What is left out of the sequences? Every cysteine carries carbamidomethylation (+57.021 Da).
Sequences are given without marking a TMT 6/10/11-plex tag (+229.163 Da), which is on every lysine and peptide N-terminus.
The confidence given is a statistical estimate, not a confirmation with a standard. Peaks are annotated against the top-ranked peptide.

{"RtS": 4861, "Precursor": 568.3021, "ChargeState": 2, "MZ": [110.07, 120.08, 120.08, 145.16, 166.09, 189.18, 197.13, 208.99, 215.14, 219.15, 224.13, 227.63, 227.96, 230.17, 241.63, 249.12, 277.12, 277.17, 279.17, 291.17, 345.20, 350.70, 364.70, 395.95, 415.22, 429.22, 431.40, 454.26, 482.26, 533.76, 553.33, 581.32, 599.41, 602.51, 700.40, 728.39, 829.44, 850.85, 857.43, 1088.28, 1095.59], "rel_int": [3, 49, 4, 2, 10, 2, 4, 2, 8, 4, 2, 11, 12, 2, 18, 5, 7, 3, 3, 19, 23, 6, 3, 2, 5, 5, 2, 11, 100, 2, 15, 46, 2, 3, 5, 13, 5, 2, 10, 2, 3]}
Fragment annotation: 166.09 = y1, 279.17 = y2, 345.20 = b1, 482.26 = b2, 581.32 = b3, 728.39 = b4, 364.70 = b4^2, 857.43 = b5, 429.22 = b5^2, 454.26 = a2, 553.33 = a3, 700.40 = a4, 829.44 = a5, 249.12 = int. FE-28, 277.12 = int. FE, 110.07 = immonium H, 120.08 = immonium F, 230.17 = cleaved tag
Likeliest peptide: DHVFEIF
P(correct): 0.99
PTMs: only the fixed ones; Theoretical neutral mass: 1134.5913 Da; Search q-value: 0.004; Protein match: LD23870p (RnpS1, Q9VHC0); Protein positions: 233-239; Specificity: one end was not made by the enzyme; Stretches of unproven order: none

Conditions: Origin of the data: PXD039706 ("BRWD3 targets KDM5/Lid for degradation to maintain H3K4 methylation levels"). The material is from Drosophila melanogaster. Experimental condition: material: embryos; time: 18-24 h after egg laying; extract: anti-HA immunoprecipitation; mixed conditions: BRWD3-HA IP and Oregon-R control IP, 3 replicates each. The proteins had been digested by trypsin. Spectra were acquired by HCD fragmentation; the instrument was Orbitrap Fusion.